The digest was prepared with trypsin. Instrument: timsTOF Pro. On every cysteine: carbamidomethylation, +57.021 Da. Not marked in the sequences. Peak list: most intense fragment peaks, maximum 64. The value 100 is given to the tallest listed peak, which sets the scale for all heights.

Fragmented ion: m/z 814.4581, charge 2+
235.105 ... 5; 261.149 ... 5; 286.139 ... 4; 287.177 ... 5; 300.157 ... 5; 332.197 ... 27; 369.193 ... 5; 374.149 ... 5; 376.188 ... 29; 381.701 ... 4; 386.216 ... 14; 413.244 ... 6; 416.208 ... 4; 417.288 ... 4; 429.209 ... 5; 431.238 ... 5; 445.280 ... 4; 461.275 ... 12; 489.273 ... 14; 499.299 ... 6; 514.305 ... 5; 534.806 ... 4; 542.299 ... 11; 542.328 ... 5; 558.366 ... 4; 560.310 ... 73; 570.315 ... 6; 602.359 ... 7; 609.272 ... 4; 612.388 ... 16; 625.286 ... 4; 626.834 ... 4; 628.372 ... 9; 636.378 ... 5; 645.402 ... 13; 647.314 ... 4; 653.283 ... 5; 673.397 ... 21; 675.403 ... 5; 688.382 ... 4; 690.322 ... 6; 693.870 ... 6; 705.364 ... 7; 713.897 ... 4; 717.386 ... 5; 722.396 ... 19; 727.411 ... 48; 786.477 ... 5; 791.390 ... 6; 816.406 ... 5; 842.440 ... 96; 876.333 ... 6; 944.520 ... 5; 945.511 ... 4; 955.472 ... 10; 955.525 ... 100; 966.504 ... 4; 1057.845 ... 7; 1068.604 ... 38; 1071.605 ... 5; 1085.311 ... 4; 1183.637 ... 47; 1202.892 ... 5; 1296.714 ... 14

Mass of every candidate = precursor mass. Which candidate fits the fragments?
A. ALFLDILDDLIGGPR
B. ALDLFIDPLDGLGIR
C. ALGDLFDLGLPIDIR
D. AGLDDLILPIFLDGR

Result: A, ALFLDILDDLIGGPR.

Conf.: 0.99
Assignments: y9+ (955.525), y8+ (842.440), b5+ (560.310), y7+ (727.411), y11+ (1183.637), y10+ (1068.604), FLD internal (376.188), b3+ (332.197), b6+ (673.397), y13++ (722.396), y6+ (612.388), y4+ (386.216), LFLD internal (489.273), y12+ (1296.714), a6+ (645.402), b5-H2O+ (542.299), y5+ (499.299), y4-NH3+ (369.193), b7+ (786.477), y10++ (534.806), a4+ (417.288), b4+ (445.280)